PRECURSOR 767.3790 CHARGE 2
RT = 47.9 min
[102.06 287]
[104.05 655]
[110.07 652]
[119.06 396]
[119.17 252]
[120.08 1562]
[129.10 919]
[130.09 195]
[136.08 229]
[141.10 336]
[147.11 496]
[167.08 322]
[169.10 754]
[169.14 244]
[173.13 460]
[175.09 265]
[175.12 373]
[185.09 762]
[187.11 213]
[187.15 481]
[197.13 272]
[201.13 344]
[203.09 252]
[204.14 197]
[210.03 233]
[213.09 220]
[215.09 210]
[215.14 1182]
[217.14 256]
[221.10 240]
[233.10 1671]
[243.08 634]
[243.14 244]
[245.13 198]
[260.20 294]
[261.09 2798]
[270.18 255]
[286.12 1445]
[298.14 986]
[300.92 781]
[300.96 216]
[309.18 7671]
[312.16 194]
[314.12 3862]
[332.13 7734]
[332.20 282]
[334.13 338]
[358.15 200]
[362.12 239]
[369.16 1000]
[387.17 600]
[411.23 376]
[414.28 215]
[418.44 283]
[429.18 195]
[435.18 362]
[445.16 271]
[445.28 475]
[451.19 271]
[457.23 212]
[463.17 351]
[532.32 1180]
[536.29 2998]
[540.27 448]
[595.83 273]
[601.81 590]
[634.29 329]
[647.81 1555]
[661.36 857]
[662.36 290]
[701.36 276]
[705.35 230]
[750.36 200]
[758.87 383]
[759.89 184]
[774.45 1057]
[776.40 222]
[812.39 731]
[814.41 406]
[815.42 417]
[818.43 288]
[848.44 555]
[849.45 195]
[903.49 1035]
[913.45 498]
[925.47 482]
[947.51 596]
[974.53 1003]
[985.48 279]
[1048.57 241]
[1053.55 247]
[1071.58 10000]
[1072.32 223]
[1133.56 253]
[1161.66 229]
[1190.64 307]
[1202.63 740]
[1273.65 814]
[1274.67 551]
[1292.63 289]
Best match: EMAMPAELESGQIK, 99%
Modifications: none | Calculated monoisotopic mass: 1532.7215 Da | Matched intensity: 59% | Bonds covered: 11 of 13 | Taxon: Leuconostoc gelidum | Order taken from the database: E1-M2, G11-Q12
Annotated peaks: 147.11 = y1; 260.20 = y2; 445.28 = y4; 532.32 = y5; 661.36 = y6; 774.45 = y7; 903.49 = y8; 974.53 = y9; 1071.58 = y10; 536.29 = y10^2+; 1202.63 = y11; 601.81 = y11^2+; 1273.65 = y12; 261.09 = b2; 332.13 = b3; 463.17 = b4; 129.10 = y1-H2O; 130.09 = y1-NH3; 243.08 = b2-H2O; 314.12 = b3-H2O; 445.16 = b4-H2O; 102.06 = a1; 233.10 = a2; 435.18 = a4; 758.87 = precursor-NH3^2+; 141.10 = internal-PA-CO; 169.10 = internal-PA; 175.09 = internal-MA-CO; 203.09 = internal-MA; 215.14 = internal-EL-CO; 243.14 = internal-EL; 298.14 = internal-PAE; 334.13 = internal-MAM; 411.23 = internal-PAEL; 429.18 = internal-MPAE; 540.27 = internal-PAELE; 104.05 = immonium M

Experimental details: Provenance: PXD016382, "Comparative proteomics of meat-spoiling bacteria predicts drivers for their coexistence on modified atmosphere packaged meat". Sample details: material: bacterial cells; medium: meat simulation medium; time: exponential growth phase. Proteolytic enzyme: trypsin. The measurements used Q Exactive HF-X as the mass spectrometer and HCD for fragmentation.